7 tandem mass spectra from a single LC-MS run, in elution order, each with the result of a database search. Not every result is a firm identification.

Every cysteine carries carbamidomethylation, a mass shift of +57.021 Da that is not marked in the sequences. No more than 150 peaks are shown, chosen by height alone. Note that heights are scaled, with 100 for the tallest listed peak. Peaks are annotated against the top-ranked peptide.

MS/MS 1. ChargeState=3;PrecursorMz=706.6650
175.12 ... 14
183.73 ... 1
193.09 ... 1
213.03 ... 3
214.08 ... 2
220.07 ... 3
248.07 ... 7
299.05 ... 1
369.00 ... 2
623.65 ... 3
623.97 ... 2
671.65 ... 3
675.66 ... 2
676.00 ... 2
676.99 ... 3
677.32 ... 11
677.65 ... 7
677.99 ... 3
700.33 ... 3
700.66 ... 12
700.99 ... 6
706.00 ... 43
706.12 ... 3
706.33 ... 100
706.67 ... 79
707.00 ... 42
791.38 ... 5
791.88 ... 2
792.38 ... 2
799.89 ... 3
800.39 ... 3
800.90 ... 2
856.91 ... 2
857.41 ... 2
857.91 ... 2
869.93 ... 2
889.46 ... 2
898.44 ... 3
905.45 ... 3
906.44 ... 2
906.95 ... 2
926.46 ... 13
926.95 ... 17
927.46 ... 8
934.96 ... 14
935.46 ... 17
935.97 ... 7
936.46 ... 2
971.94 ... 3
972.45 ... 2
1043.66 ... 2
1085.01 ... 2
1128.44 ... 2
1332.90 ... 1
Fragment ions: 175.12 (y1) | 799.89 (y12++) | 934.96 (y16++) | 623.65 (y16+++) | 676.99 (y17+++) | 248.07 (b2) | 791.38 (y12-NH3++) | 926.46 (y16-NH3++) | 220.07 (a2) | 700.33 (precursor-NH3+++) | 706.00 (precursor+++) | 700.66 (precursor-NH3+++ isotope) | 700.99 (precursor-NH3+++ 2nd isotope) | 706.33 (precursor+++ isotope) | 706.67 (precursor+++ 2nd isotope) | 707.00 (precursor+++ 3rd isotope) | 791.88 (y12-NH3++ isotope) | 792.38 (y12-NH3++ 2nd isotope) | 800.39 (y12++ isotope) | 800.90 (y12++ 2nd isotope) | 926.95 (y16-NH3++ isotope) | 927.46 (y16-NH3++ 2nd isotope) | 935.46 (y16++ isotope)
Leading candidate: SCGGGVTSQERHCLQQRR selected as M+2 - toss-up
Observed mass: 2116.973 Da (M+2 peak)

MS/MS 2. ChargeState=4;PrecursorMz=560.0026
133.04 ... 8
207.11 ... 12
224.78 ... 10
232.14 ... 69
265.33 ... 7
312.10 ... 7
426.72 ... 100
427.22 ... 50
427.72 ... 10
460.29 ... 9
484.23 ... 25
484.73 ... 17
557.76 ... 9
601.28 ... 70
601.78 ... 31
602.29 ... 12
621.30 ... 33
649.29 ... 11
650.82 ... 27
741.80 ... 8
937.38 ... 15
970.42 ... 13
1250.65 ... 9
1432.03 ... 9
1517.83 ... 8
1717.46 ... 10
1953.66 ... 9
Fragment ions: 232.14 (y2) | 426.72 (y7++) | 484.23 (y8++) | 557.76 (y9++) | 601.28 (y10++) | 650.82 (y11++) | 649.29 (b5) | 937.38 (b7) | 207.11 (a2) | 621.30 (a5) | 133.04 (immonium C(cam)) | 427.22 (y7++ isotope) | 427.72 (y7++ 2nd isotope) | 484.73 (y8++ isotope) | 601.78 (y10++ isotope) | 602.29 (y10++ 2nd isotope)
Leading candidate: SFREEQCVSFN[+0.9840]SRVYDGR - very likely
Modifications: deamidation on N11
Bonds covered: 7 of 17
Taxon: Mus musculus
Observed mass: 2235.981 Da
Residues the ladder does not order: S1-E5, Q6-C7, S12-D16, G17-R18

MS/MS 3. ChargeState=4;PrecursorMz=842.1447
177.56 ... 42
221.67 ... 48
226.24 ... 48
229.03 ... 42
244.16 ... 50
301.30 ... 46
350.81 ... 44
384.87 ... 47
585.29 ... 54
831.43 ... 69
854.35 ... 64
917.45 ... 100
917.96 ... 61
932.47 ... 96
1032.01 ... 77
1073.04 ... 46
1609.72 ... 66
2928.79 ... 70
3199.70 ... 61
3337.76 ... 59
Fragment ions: 831.43 (y8) | 932.47 (y9) | 917.45 (y17++) | 1609.72 (y30-NH3++) | 854.35 (b8-NH3) | 917.96 (y17++ isotope)
Leading candidate: QFQGHTDGASCIDISNDGTKLWTGGLDNTVR selected as M+2 - toss-up
Observed mass: 3364.550 Da (M+2 peak)

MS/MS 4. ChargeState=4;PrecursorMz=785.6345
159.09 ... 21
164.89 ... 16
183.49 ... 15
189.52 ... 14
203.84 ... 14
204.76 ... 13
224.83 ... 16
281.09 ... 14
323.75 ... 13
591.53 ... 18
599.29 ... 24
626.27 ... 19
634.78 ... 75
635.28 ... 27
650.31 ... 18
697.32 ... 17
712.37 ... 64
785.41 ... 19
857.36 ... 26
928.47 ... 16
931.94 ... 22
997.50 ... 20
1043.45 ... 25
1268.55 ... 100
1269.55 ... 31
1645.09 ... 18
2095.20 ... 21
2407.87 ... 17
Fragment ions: 697.32 (y5) | 857.36 (y6) | 1268.55 (y9) | 634.78 (y9++) | 599.29 (b5) | 712.37 (b6) | 997.50 (b9) | 650.31 (b13++) | 626.27 (y9-NH3++) | 159.09 (immonium W) | 635.28 (y9++ isotope) | 1269.55 (y9 isotope)
Leading candidate: HQSFVLVGETGSGKTTQIPQWCVEYMR selected as M+1 - very likely
Modifications: only the fixed ones
Bonds covered: 7 of 26
Taxon: Mus musculus
Observed mass: 3138.509 Da (M+1 peak)
Residues the ladder does not order: H1-V5, V7-E9, T10-G13, K14-I18, P19-W21, V23-R27

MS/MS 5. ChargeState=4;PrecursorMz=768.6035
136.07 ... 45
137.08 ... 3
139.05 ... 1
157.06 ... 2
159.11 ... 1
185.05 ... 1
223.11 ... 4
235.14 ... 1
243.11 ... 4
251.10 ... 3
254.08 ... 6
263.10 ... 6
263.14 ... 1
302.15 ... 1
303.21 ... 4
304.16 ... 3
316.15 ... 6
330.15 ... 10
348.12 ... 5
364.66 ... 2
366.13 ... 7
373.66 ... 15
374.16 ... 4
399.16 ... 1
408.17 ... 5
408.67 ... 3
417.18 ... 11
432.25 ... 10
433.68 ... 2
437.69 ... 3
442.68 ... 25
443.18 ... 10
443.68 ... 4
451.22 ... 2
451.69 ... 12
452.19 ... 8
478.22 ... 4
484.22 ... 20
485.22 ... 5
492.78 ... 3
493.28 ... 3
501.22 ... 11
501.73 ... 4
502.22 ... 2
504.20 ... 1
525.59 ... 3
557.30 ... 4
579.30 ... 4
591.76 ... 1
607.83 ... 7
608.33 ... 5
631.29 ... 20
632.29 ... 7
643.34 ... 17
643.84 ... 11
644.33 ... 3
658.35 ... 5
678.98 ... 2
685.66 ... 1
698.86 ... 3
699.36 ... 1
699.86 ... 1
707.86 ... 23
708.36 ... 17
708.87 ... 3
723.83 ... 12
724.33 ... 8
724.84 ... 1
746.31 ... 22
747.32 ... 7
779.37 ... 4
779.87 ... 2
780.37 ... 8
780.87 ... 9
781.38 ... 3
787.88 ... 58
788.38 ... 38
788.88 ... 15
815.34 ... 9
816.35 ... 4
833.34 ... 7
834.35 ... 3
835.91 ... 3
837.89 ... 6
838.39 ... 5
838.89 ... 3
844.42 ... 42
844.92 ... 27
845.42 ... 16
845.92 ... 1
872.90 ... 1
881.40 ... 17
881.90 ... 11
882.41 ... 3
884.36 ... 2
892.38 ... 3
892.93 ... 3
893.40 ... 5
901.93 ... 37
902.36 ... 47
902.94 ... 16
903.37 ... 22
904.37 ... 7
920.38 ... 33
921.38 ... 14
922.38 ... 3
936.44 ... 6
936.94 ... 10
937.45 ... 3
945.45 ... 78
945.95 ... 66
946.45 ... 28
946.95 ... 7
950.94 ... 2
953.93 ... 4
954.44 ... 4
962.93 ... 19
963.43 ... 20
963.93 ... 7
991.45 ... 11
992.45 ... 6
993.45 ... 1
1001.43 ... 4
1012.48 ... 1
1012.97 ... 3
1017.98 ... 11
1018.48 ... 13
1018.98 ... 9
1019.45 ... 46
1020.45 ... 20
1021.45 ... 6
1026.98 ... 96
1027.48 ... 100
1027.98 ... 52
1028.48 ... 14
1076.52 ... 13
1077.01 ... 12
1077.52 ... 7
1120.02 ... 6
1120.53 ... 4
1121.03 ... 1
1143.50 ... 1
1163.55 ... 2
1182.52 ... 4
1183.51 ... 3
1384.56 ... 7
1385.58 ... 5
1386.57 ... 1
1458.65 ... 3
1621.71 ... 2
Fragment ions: 303.21 (y2) | 432.25 (y3) | 658.35 (y5) | 492.78 (y8++) | 557.30 (y9++) | 607.83 (y10++) | 643.34 (y11++) | 707.86 (y12++) | 787.88 (y13++) | 525.59 (y13+++) | 844.42 (y14++) | 901.93 (y15++) | 945.45 (y16++) | 1026.98 (y17++) | 1076.52 (y18++) | 1120.02 (y19++) | 1163.55 (y20++) | 330.15 (b3) | 484.22 (b5) | 631.29 (b6) | 746.31 (b7) | 833.34 (b8) | 920.38 (b9) | 1019.45 (b10) | 1384.56 (b13) | 698.86 (y12-H2O++) | 779.37 (y13-NH3++) | 835.91 (y14-NH3++) | 892.93 (y15-H2O++) | 936.44 (y16-H2O++) | 936.94 (y16-NH3++) | 1017.98 (y17-H2O++) | 243.11 (b2-H2O) | 815.34 (b8-H2O) | 902.36 (b9-H2O) | 1001.43 (b10-H2O) | 302.15 (a3) | 892.38 (a9) | 991.45 (a10) | 223.11 (YS-CO internal) | 235.14 (VY-CO internal) | 251.10 (YS internal) | 263.10 (FD internal) | 263.14 (VY internal) | 316.15 (SDL internal) | 348.12 (YSD-H2O internal) | 366.13 (YSD internal) | 417.18 (PGFD internal) | 504.20 (PGFDS internal) | 136.07 (immonium Y) | 137.08 (immonium Y isotope) | 485.22 (b5 isotope) | 493.28 (y8++ isotope) | 608.33 (y10++ isotope) | 632.29 (b6 isotope) | 699.36 (y12-H2O++ isotope) | 708.36 (y12++ isotope) | 708.87 (y12++ 2nd isotope) | 747.32 (b7 isotope) | 779.87 (y13-NH3++ isotope) | 788.38 (y13++ isotope) | 788.88 (y13++ 2nd isotope) | 834.35 (b8 isotope) | 844.92 (y14++ isotope) | 845.42 (y14++ 2nd isotope) | 845.92 (y14++ 3rd isotope) | 903.37 (b9-H2O isotope) | 904.37 (b9-H2O 2nd isotope) | 921.38 (b9 isotope) | 922.38 (b9 2nd isotope) | 937.45 (y16-NH3++ isotope) | 945.95 (y16++ isotope) | 946.45 (y16++ 2nd isotope) | 946.95 (y16++ 3rd isotope) | 992.45 (a10 isotope) | 993.45 (a10 2nd isotope) | 1018.48 (y17-H2O++ isotope) | 1018.98 (y17-H2O++ 2nd isotope) | 1020.45 (b10 isotope) | 1021.45 (b10 2nd isotope) | 1027.48 (y17++ isotope) | 1027.98 (y17++ 2nd isotope) | 1028.48 (y17++ 3rd isotope) | 1077.01 (y18++ isotope) | 1077.52 (y18++ 2nd isotope) | 1120.53 (y19++ isotope) | 1121.03 (y19++ 2nd isotope)
Leading candidate: M[+15.9949]LS[-18.0106]PGFDSSVYSDLCEATEAVRPEERK - likely
Observed mass: 3070.385 Da

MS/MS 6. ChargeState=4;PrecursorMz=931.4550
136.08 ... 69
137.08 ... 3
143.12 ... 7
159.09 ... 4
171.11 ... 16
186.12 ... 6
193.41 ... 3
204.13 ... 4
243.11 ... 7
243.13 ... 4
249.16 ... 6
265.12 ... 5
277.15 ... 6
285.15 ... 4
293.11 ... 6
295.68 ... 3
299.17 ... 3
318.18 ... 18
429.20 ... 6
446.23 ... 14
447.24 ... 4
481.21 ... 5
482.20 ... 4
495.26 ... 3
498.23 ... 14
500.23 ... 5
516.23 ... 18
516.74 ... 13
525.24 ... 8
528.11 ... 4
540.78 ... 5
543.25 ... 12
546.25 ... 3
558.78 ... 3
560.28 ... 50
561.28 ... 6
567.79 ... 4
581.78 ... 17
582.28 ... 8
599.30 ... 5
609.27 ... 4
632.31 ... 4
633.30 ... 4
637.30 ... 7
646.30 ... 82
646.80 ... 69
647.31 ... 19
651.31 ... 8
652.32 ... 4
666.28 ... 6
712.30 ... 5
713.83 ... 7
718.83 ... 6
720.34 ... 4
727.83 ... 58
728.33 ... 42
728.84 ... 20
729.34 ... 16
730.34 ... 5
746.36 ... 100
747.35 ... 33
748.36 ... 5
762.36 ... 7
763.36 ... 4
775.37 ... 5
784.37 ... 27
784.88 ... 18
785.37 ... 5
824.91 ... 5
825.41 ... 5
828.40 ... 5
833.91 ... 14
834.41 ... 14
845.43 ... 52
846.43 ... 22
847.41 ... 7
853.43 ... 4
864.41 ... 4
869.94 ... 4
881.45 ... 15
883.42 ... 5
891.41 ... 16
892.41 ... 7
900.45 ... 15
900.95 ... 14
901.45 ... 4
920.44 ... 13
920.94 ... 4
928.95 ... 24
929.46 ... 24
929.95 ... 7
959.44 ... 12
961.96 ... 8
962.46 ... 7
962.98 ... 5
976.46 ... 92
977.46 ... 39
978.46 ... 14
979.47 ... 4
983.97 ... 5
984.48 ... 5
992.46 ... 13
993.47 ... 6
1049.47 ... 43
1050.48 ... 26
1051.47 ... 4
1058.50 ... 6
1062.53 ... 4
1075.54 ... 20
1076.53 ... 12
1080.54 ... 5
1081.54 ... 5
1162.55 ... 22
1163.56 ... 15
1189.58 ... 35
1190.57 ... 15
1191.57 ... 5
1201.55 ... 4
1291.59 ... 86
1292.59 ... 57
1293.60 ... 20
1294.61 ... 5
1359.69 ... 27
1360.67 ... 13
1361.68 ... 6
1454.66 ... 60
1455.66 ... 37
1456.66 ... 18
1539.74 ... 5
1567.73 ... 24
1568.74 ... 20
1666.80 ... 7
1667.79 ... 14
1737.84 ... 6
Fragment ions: 204.13 (y2) | 318.18 (y3) | 446.23 (y4) | 560.28 (y5) | 746.36 (y6) | 845.43 (y7) | 976.46 (y8) | 1075.54 (y9) | 1189.58 (y10) | 1359.69 (y12) | 900.45 (y16++) | 928.95 (y17++) | 500.23 (b4) | 599.30 (b5) | 762.36 (b6) | 891.41 (b7) | 992.46 (b8) | 1049.47 (b9) | 525.24 (b9++) | 1162.55 (b10) | 581.78 (b10++) | 1291.59 (b11) | 646.30 (b11++) | 1454.66 (b12) | 727.83 (b12++) | 1567.73 (b13) | 784.37 (b13++) | 1666.80 (b14) | 833.91 (b14++) | 1737.84 (b15) | 961.96 (b17++) | 186.12 (y2-H2O) | 429.20 (y4-NH3) | 543.25 (y5-NH3) | 828.40 (y7-NH3) | 959.44 (y8-NH3) | 1058.50 (y9-NH3) | 920.44 (y17-NH3++) | 983.97 (y18-H2O++) | 516.23 (b9-H2O++) | 637.30 (b11-H2O++) | 718.83 (b12-H2O++) | 775.37 (b13-H2O++) | 824.91 (b14-H2O++) | 1201.55 (b22-H2O++) | 1539.74 (a13) | 143.12 (GI-CO internal) | 171.11 (GI internal) | 243.11 (NQ internal) | 243.13 (IE internal) | 249.16 (YI-CO internal) | 265.12 (YE-CO internal) | 277.15 (YI internal) | 285.15 (GLN internal) | 293.11 (YE internal) | 299.17 (VAQ internal) | 498.23 (PTNQG internal) | 136.08 (immonium Y) | 159.09 (immonium W) | 137.08 (immonium Y isotope) | 447.24 (y4 isotope) | 516.74 (b9-H2O++ isotope) | 561.28 (y5 isotope) | 582.28 (b10++ isotope) | 646.80 (b11++ isotope) | 647.31 (b11++ 2nd isotope) | 728.33 (b12++ isotope) | 728.84 (b12++ 2nd isotope) | 729.34 (b12++ 3rd isotope) | 747.35 (y6 isotope) | 748.36 (y6 2nd isotope) | 763.36 (b6 isotope) | 784.88 (b13++ isotope) | 785.37 (b13++ 2nd isotope) | 825.41 (b14-H2O++ isotope) | 834.41 (b14++ isotope) | 846.43 (y7 isotope) | 892.41 (b7 isotope) | 900.95 (y16++ isotope) | 920.94 (y17-NH3++ isotope) | 977.46 (y8 isotope) | 978.46 (y8 2nd isotope) | 979.47 (y8 3rd isotope) | 984.48 (y18-H2O++ isotope) | 993.47 (b8 isotope) | 1076.53 (y9 isotope) | 1292.59 (b11 isotope) | 1293.60 (b11 2nd isotope) | 1294.61 (b11 3rd isotope) | 1455.66 (b12 isotope) | 1456.66 (b12 2nd isotope) | 1568.74 (b13 isotope)
Leading candidate: RPMDVYETGIEYIVAQGPTNQGLNVMVWNQNGK selected as M+1 - near certain
Modifications: none
Bonds covered: 24 of 32
Taxon: Mus musculus
Observed mass: 3721.791 Da (M+1 peak)
Residues the ladder does not order: R1-D4, P18-Q21, G22-L23, G32-K33

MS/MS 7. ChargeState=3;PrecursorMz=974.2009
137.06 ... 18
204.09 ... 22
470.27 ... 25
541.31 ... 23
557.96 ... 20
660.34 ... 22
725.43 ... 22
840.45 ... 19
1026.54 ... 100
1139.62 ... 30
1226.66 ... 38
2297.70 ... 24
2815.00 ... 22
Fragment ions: 470.27 (y4) | 541.31 (y5) | 725.43 (y7) | 840.45 (y8) | 1026.54 (y9) | 1139.62 (y10) | 1226.66 (y11)
Leading candidate: LLPDGRTLIVGGEASTLSIWDLAAPTPR selected as M+1 - very likely
Modifications: none
Bonds covered: 7 of 27
Taxon: Mus musculus
Observed mass: 2919.581 Da (M+1 peak)
Residues the ladder does not order: L1-L17, L22-A23, P25-R28

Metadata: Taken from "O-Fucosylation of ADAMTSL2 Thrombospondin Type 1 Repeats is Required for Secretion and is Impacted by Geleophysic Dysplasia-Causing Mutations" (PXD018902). Sample origin: Mus musculus. The sample: strain: HEK293T (expression host); material: purified recombinant ADAMTSL2-Myc-6xHis protein. Digested with trypsin. Spectra from Q Exactive, fragmentation method HCD.